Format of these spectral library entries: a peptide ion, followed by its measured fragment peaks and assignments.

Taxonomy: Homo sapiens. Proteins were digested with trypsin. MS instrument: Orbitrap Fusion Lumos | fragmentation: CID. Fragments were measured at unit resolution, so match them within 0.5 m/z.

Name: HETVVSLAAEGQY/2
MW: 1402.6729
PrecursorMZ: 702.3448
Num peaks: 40
321.2 102
334.2 94
350.3 147
382.3 115
451.4 146
508.4 181
509.3 93
510.4 99
519.3 119
522.3 117
566.3 150 b5+
567.3 145 y5+
587.3 104
612.0 103 b12++
634.3 128
635.4 107
638.3 169 y6+
669.4 999
670.4 211
671.4 80
677.5 163
680.4 88
684.4 748
685.3 86
686.3 161
690.5 110
693.4 342 precursor-H2O++
728.9 80
735.6 125
749.4 95
762.0 135
764.6 93
766.3 168 b7+
785.9 81
798.7 93
799.5 83
837.4 245 b8+
838.4 155 y8+
908.5 180 b9+
1037.5 194 b10+
Match confidence: almost certain, 99%

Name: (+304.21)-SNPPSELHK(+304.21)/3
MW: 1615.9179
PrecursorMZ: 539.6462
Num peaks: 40
294.8 596 y2++
302.3 101 b3++
305.2 84
351.2 424 b4++ or y3++
385.3 81 b5-H2O++
388.3 142
393.2 94
449.7 176
450.4 163
451.4 939 y1+
452.4 96 y1+ M+1
458.9 101 b6++
504.3 85
506.3 517 b2+
507.2 138 b2+ M+1
527.7 108
530.7 272
531.3 96
533.7 901 precursor-H2O+++
556.5 334 y7++
570.0 180
583.7 365 b8++
584.4 148
588.4 732 y2+
589.4 108 y2+ M+1
592.8 184
593.6 83
693.7 79
701.5 89 y3+
720.1 110
721.3 115
728.6 999
729.5 544
730.4 421
731.0 409
731.9 241
916.5 426 b6+
917.5 118
1029.6 400 b7+
1030.6 161 b7+ M+1
Match confidence: almost certain, 98%